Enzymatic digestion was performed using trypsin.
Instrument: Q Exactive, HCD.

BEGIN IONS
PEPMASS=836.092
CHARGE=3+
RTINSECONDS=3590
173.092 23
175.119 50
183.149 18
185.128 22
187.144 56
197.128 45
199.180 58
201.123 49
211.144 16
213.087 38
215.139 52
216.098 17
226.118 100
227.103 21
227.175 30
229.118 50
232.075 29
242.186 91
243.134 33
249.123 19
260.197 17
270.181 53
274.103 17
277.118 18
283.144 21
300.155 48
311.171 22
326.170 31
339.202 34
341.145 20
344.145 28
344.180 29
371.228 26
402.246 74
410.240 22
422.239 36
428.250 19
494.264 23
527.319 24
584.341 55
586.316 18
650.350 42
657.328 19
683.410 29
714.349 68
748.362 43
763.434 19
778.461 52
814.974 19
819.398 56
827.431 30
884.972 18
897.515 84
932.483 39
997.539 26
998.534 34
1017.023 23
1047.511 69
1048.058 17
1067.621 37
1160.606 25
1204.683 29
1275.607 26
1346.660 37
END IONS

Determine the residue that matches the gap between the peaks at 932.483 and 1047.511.
The residue mass of aspartate (D) is 115.027, which matches the gap of 115.028.

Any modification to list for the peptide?
Yes, the following: oxidation on M20.

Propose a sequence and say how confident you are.
RFELSDAIDLDAYGLIGYSM(+15.99)LK
Confidence: 99%

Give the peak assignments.
- y2-H2O, 242.186
- b9, 1047.511
- y6, 714.349
- b7, 819.398
- internal DAI, 300.155
- b6, 748.362
- y6-CH4SO, 650.350
- b8, 932.483
- b12, 1346.660
- y7, 827.431
- internal DLD, 344.145
- y9, 997.539
- y4, 494.264
- y7-CH4SO, 763.434
- y5, 657.328
- internal SDA, 274.103
- y2, 260.197

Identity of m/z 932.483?
Assignment for m/z 932.483: b8, i.e. the first 8 residues (RFELSDAI), charge 1+.

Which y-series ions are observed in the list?
y2, y4, y5, y6, y7 and y9.

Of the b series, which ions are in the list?
b6, b7, b8, b9 and b12.

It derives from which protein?
Outer membrane protein (VSAL_I1475, B6EL61), residues 133 to 154.